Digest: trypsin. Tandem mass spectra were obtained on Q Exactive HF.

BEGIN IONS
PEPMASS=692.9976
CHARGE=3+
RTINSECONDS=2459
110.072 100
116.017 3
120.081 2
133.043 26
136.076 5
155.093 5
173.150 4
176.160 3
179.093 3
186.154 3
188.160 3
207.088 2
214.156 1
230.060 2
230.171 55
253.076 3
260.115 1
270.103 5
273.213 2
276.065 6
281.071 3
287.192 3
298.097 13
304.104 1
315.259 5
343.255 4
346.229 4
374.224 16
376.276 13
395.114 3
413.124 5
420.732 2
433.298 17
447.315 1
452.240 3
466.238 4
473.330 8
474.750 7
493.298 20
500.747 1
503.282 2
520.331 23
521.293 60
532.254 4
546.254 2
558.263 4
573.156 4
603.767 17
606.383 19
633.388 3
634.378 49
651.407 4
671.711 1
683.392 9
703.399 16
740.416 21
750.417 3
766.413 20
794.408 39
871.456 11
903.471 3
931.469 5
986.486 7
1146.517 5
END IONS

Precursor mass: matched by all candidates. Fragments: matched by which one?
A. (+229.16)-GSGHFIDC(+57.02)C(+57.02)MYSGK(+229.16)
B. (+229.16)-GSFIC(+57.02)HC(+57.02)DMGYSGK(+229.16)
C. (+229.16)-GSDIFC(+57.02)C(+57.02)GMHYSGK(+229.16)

Candidate B. The counts of b and y ions that match are 6 for A, 17 for B and 6 for C.

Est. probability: 0.99
Assignments: imm(H) = 110.07 | imm(F) = 120.08 | imm(C(cam)) = 133.04 | imm(Y) = 136.08 | tag ion = 230.17 | internal C(+57.02)H-CO = 270.10 | internal C(+57.02)D = 276.07 | b1 = 287.19 | internal C(+57.02)H = 298.10 | a2 = 346.23 | b2 = 374.22 | y1 = 376.28 | internal HC(+57.02)D = 413.12 | y2 = 433.30 | b6(2+) = 466.24 | a3 = 493.30 | b3-H2O = 503.28 | y3 = 520.33 | b3 = 521.29 | b7(2+) = 546.25 | internal C(+57.02)HC(+57.02)D = 573.16 | b8(2+) = 603.77 | a4 = 606.38 | b4 = 634.38 | y4 = 683.39 | y5 = 740.42 | a5 = 766.41 | b5 = 794.41 | y6 = 871.46 | a6 = 903.47 | b6 = 931.47 | y7 = 986.49 | y8 = 1146.52